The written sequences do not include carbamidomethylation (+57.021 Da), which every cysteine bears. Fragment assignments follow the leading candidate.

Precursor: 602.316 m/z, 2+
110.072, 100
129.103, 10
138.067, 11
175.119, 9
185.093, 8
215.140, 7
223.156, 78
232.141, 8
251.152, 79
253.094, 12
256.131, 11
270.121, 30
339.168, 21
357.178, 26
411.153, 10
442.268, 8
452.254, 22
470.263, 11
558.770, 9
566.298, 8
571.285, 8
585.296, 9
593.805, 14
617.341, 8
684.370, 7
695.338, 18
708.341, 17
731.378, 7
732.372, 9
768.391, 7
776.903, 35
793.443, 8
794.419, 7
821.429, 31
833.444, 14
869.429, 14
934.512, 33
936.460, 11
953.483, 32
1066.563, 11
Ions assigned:
110.072: immonium H
251.152: b2
223.156: a2
934.512: b9
953.483: y9
821.429: b8
270.121: y2
708.341: b7
593.805: prec-NH3^2+
253.094: y2-NH3
936.460: y9-NH3
1066.563: y10
Call: HLGGSQQLLHN, 0.99
PTMs: none | Chemical formula: C51H82N18O16 | Calculated monoisotopic mass: 1202.6156 Da | Cleavages seen: 5 of 10 | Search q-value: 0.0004 | Protein's organism: Homo sapiens | Precursor neutral mass: 1202.617 Da | Cleavage: one end was not made by the enzyme | Stretches of unproven order: G3-Q7, H10-N11

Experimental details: The origin of the sample is Homo sapiens. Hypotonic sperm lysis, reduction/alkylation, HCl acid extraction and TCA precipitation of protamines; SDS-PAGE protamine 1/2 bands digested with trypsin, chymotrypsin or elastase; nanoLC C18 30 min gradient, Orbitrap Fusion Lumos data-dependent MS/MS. Conditions of this sample: material: sperm; extract: acid-extracted protamines, gel bands of protamine 1 and 2. Peptides were produced with trypsin as the protease. Acquired on Orbitrap Fusion Lumos.